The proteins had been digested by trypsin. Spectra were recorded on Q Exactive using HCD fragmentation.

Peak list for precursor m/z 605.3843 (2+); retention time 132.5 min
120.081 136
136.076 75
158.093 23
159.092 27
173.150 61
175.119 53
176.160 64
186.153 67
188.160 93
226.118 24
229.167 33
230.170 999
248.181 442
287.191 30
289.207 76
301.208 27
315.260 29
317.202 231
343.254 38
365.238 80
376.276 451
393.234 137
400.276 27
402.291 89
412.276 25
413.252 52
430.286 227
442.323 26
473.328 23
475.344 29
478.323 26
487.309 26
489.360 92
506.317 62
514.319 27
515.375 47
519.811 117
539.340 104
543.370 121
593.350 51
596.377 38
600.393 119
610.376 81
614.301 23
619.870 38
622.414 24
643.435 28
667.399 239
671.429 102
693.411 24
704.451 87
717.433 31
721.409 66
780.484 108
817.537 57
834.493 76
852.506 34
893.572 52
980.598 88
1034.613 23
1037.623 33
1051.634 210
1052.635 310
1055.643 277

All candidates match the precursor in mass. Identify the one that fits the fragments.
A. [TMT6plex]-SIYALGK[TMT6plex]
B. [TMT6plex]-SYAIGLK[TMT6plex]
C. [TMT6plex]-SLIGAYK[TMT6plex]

Chosen: C ([TMT6plex]-SLIGAYK[TMT6plex]). Matched b and y ion counts: 7 for A, 6 for B and 12 for C.

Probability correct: 99%
Annotation:
mz,ion
230.170,cleaved tag
376.276,y1
667.399,y4
317.202,b1
430.286,b2
543.370,b3
600.393,b4
780.484,y5
539.340,y2
671.429,b5
402.291,a2
610.376,y3
289.207,a1
834.493,b6
136.076,imm(Y)
893.572,y6
593.350,y3-NH3
515.375,a3
596.377,precursor-H2O²⁺
643.435,a5
412.276,b2-H2O